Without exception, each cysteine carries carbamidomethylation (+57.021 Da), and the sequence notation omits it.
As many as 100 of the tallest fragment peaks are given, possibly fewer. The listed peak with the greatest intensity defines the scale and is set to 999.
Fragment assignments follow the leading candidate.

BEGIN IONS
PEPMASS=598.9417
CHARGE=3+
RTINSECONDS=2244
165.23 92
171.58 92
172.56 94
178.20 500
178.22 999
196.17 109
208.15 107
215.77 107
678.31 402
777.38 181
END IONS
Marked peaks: 678.31 is y6, 777.38 is y7
Peptide: ESSQENK(gg)TVSEAESR, probability 60%
Precursor neutral mass: 1793.803 Da

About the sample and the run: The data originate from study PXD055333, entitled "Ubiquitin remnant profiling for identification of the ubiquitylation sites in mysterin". The sample comes from Homo sapiens. Sample conditions: strain: HEK293T; material: cells; genotype: mysterin RING finger and RZ finger mutant (H4014N/H4509A) overexpression; extract: K-ε-GG ubiquitin remnant peptide enrichment. Digestion: trypsin. Fragmentation: HCD; instrument: Orbitrap Fusion Lumos.